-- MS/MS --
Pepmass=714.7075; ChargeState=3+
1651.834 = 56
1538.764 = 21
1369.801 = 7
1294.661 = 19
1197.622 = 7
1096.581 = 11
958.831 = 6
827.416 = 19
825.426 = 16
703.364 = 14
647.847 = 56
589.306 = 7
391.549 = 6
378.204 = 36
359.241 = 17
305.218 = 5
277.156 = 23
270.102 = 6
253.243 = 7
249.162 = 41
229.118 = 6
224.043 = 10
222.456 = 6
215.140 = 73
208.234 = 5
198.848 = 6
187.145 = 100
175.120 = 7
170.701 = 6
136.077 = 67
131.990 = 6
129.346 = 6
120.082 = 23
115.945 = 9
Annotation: 136.077 Imm-Y | 175.120 y1 | 187.145 a2 | 215.140 b2 | 229.118 internal LD | 249.162 internal LY-CO | 277.156 internal LY | 359.241 y3 | 378.204 b3 | 589.306 y5 | 647.847 y12^2+ | 703.364 y13-H2O^2+ | 825.426 y7 | 1096.581 y10 | 1197.622 y11 | 1538.764 y14 | 1651.834 y15
Best candidate: TLYILDEPTTGLHVDDIAR (confident, 99%)
PTMs: none | Calculated monoisotopic mass: 2141.1004 Da | Precursor mass error: +0.1 ppm | Backbone bonds with an ion: 11 of 18 | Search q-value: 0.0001 | From protein: UvrABC system protein A (uvrA, O34863) | Species: Bacillus subtilis | Measured neutral mass: 2141.101 Da

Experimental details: Derived from Bacillus subtilis subsp. subtilis str. 168. Recorded for this sample: strain: 168. Digestion enzyme: trypsin. Note that the instrument was Q Exactive.